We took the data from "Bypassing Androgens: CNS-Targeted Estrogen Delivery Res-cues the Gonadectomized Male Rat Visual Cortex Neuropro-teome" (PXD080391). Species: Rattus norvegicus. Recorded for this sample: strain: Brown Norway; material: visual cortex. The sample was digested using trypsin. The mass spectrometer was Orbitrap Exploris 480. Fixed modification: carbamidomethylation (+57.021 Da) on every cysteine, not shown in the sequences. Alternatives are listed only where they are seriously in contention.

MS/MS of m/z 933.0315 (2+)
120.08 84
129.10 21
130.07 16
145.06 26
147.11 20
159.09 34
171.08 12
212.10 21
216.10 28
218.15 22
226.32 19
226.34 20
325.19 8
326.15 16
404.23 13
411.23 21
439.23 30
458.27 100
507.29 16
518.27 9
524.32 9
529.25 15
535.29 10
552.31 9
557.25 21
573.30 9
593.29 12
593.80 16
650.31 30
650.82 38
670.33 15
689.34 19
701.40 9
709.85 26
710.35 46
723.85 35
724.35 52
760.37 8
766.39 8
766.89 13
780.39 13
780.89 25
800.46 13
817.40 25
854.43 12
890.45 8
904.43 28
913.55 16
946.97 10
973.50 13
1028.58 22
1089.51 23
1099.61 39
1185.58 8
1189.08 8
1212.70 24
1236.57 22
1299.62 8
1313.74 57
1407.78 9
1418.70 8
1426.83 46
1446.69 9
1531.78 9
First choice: GGPNIITLADIVKDPVSR (confidence 99%)
Formula: C82H141N23O26 | Calculated monoisotopic mass: 1864.0418 Da | Error: +3.6 ppm | Backbone bonds with an ion: 11 of 17 | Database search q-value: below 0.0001
Ion assignments: {"458.27": "y4", "573.30": "y5", "800.46": "y7", "913.55": "y8", "1028.58": "y9", "1099.61": "y10", "1212.70": "y11", "1313.74": "y12", "1426.83": "y13", "212.10": "b3", "326.15": "b4", "439.23": "b5", "552.31": "b6", "1407.78": "b14", "535.29": "b6-NH3", "411.23": "a5", "524.32": "a6", "325.19": "int PNI"}
Another precursor seems to contribute: SGAFGHLFRPDNFIFGQSGAGNNWAK [z=3] - b2 145.06, y1 147.11, b3 216.10, y2 218.15, y3 404.23, y4 518.27, b6 557.25, b7 670.33, y6 689.34, y7 760.37, b8 817.40, y9 904.43, b9 973.50, y11 1089.51, b11 1185.58, y12 1236.57, b12 1299.62, b13 1446.69